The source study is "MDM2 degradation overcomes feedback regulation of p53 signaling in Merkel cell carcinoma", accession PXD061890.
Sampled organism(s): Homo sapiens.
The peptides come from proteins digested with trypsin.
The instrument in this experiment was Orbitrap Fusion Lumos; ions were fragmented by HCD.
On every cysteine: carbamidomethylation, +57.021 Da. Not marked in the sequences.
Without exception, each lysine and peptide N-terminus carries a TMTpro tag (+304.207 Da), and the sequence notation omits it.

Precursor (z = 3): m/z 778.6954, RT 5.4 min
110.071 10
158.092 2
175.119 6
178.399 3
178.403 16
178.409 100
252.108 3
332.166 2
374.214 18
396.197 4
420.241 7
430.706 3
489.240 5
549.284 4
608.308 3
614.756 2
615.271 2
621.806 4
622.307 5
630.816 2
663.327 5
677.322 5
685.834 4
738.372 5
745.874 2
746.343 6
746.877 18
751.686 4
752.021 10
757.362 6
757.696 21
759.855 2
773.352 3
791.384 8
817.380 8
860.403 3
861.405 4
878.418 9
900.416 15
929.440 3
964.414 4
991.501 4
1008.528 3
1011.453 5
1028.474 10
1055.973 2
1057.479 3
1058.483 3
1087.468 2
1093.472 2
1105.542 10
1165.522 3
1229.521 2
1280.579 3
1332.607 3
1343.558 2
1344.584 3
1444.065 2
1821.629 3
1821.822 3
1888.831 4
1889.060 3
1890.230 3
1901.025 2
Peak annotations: imm H = 110.071, y1-NH3 = 158.092, y1 = 175.119, y3 = 374.214, b1 = 420.241, y4 = 489.240, b2 = 549.284, y10^2+ = 615.271, b8^2+ = 621.806, b8^2+ 13C = 622.307, b3 = 663.327, b9-NH3^2+ = 677.322, b9^2+ = 685.834, y6 = 746.343, precursor-CH4SO^3+ = 757.362, b4 = 791.384, y7 = 817.380, b5-H2O = 860.403, b5 = 878.418, y8-CH4SO = 900.416, y8 = 964.414, b6 = 991.501, y9-CH4SO = 1028.474, b7 = 1105.542, y10 = 1229.521
Leading candidate: DENQSINHQM[Oxidation]AQEDAQR
Confidence: very strong
Modifications: oxidation on M10
Calculated mass: 2333.0627 Da
Error: +0.7 ppm
Bond coverage: 14 of 16
Source protein: Annexin A7 (ANXA7, P20073)
Taxon: Homo sapiens
Neutral mass: 2333.064 Da
Residues the ladder does not order: Q12-E13, A15-Q16